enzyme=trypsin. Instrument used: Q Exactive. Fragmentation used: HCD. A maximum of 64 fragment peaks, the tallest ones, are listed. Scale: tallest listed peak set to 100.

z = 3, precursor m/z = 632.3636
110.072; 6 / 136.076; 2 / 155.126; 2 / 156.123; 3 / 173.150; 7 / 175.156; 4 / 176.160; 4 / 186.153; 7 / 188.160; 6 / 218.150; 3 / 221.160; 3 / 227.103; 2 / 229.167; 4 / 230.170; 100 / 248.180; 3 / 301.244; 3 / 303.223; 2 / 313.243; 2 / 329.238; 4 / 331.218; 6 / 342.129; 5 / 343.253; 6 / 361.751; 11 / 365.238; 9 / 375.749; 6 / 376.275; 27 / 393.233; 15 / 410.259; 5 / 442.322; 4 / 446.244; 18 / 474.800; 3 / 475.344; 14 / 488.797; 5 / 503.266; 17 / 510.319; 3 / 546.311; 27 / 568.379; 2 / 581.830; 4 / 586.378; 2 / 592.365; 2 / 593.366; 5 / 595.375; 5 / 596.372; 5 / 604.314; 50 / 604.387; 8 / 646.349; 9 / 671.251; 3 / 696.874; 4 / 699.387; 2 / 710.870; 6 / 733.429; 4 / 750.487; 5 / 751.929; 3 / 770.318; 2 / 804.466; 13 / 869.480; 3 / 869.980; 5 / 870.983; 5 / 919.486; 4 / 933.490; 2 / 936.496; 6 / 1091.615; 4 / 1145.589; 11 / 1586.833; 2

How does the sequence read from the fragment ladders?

Given a precursor m/z of 632.3636 and a charge of 3+, the neutral mass equals 1894.069 Da.

For the y series, read from the C-terminus and start from water plus a proton (19.018):
y1 376.275: +357.257 = K(+229.16)
y2 475.344: +99.069 = V
y3 604.387: +129.043 = E
y4 733.429: +129.042 = E
y5 804.466: +71.037 = A
y6 919.486: +115.020 = D
y8 1145.589: +226.103 = perhaps E + P (order unknown)
Gap from the last y ion to MH+: 749.49 = perhaps K(+229.16) + Y, after taking off the terminal +229.16 (order unknown)

b ions: N-terminus first, starting mass one proton (1.007):
b1 393.233: +392.226 = Y with the terminal +229.16
b2 750.487: +357.254 = K(+229.16)
b(n) 1091.615: +341.128 = a stretch that the mass alone does not identify

That gives (tmt)-YK(tmt)[gap 226.103]DAEEVK(tmt); these steps do not settle the rest.

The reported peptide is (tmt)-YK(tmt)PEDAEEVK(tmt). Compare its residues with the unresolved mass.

PE accounts for the 226.103 gap (calc. 226.095).
Calculated mass 1894.066 Da; observed 1894.069 Da.

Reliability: confident
Annotated peaks: {"136.076": "immonium Y", "230.170": "cleaved tag", "342.129": "internal-PED", "365.238": "a1", "375.749": "b2(2+)", "376.275": "y1", "393.233": "b1", "475.344": "y2", "488.797": "b4(2+)", "546.311": "b5(2+)", "581.830": "b6(2+)", "586.378": "y3-H2O", "604.387": "y3", "646.349": "b7(2+)", "671.251": "internal-PEDAEE", "699.387": "internal-K(tmt)PED", "710.870": "b8(2+)", "733.429": "y4", "750.487": "b2", "751.929": "y9(2+)", "804.466": "y5", "919.486": "y6", "1091.615": "b5", "1145.589": "y8"}